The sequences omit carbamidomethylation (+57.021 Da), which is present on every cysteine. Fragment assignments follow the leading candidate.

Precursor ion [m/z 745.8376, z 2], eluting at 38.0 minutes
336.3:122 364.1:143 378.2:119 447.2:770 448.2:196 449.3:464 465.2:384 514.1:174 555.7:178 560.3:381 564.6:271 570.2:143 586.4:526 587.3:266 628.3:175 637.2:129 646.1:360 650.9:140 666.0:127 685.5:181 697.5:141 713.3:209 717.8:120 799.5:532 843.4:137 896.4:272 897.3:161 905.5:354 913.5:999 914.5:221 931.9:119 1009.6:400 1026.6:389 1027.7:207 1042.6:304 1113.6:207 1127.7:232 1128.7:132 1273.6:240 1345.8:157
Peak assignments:
336.3 → a3
364.1 → b3
378.2 → y3
447.2 → b4-H2O
448.2 → b4-H2O+i
449.3 → y4
465.2 → b4
514.1 → y9²⁺
560.3 → b5-H2O
564.6 → y10²⁺
586.4 → y5
587.3 → y5+i
646.1 → y11²⁺
685.5 → y6
799.5 → y7
905.5 → b8
913.5 → y8
914.5 → y8+i
1009.6 → y9-NH3
1026.6 → y9
1027.7 → y9+i
1042.6 → b9
1113.6 → b10
1127.7 → y10
1128.7 → y10+i
1273.6 → b11
Peptide: (fo)-GDYTLNNVHACAK
Posterior probability: 90%
Modified residues: formylation on the N-terminus
Precursor error: -0.9 ppm
Intensity explained: 80%
Backbone bonds with an ion: 10 of 12
Species: Homo sapiens
Neutral mass: 1489.661 Da
Order not fixed by the main ion series: G1-D2, A12-K13

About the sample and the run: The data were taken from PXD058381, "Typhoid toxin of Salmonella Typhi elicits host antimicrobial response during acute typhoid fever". The material is from Homo sapiens. Conditions of this sample: material: blood plasma, immunodepleted of 14 abundant proteins. Proteins were proteolysed with trypsin. For these measurements the instrument was LTQ Orbitrap Elite and fragmentation was done by CID. Fragments were measured at unit resolution, so match them within 0.5 m/z.